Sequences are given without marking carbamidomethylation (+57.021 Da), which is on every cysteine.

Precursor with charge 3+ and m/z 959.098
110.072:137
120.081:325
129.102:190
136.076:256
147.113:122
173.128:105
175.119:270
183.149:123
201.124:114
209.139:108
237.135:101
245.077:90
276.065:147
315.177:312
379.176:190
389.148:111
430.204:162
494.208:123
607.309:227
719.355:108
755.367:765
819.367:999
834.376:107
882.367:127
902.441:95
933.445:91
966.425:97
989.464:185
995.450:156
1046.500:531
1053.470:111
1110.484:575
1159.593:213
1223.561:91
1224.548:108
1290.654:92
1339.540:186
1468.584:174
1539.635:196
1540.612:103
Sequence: KN(+0.98)SYICDIDNDEALLGSFPIDDGM(+15.99)R (95%)
Modified residues: deamidation on N2 and oxidation on M24; Chemical formula: C121H187N31O46S2; Explained intensity: 72%; Neutral mass: 2874.272 Da
Fragment matches: 175.119 (y1), 379.176 (y3), 494.208 (y4), 819.367 (y7), 966.425 (y8), 1053.470 (y9), 1223.561 (y11), 607.309 (b5), 882.367 (b7), 995.450 (b8), 1110.484 (b9), 1339.540 (b11), 1468.584 (b12), 1539.635 (b13), 315.177 (y3-CH4SO), 430.204 (y4-CH4SO), 755.367 (y7-CH4SO), 902.441 (y8-CH4SO), 989.464 (y9-CH4SO), 245.077 (internal-DE), 276.065 (internal-CD), 389.148 (internal-ICD), 120.081 (immonium F), 136.076 (immonium Y)

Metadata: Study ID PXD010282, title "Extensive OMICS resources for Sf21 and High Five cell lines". The study's record names Spodoptera frugiperda and Trichoplusia ni. Experimental condition: strain: Sf21; material: cells; extract: tryptic peptides, high pH reversed-phase prefractionated; method: MaxQuant Andromeda peak list, HCD FTMS. Digestion: trypsin. Multiply charged fragments may be listed at their singly charged m/z, since the data were charge-deconvoluted.